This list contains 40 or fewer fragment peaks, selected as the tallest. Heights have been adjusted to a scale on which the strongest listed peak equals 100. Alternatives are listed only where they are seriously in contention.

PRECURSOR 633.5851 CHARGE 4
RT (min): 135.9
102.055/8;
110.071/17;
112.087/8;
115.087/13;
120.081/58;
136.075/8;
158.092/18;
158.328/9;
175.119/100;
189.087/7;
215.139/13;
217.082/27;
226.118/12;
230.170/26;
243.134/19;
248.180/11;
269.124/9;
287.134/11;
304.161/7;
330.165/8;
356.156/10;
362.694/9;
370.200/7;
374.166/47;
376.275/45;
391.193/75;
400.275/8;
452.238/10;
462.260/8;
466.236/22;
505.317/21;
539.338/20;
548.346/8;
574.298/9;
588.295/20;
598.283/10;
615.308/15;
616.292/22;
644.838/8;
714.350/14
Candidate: (tmt)-AVFSHC(cam)PFLLPQGEDVEK(tmt)
Posterior probability: 90%
Mods: a TMT 6/10/11-plex tag on the N-terminus, carbamidomethylation on C6 and a TMT 6/10/11-plex tag on K18; Matched intensity: 30%; Backbone bonds with an ion: 6 of 17; Protein match: m7GpppN-mRNA hydrolase (Dcp2, Q9CYC6); Taxon: Mus musculus; Observed mass: 2530.311 Da
Assignments:
| m/z | ion |
|---|---|
| 102.055 | immonium E |
| 110.071 | immonium H |
| 120.081 | immonium F |
| 230.170 | whole tag |
| 376.275 | y1 |
| 400.275 | b2 |
| 466.236 | b6^2 |
| 505.317 | y2 |
| 588.295 | b8^2 |
| 644.838 | b9^2 |

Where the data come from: Source organism: Mus musculus. The sample: material: primary lung fibroblasts; tmt channels: control, hypoosmotic, hyperosmotic, low temperature, high temperature (duplicates) mixed in one run. Cleavage enzyme: trypsin. Acquired on Q Exactive with HCD.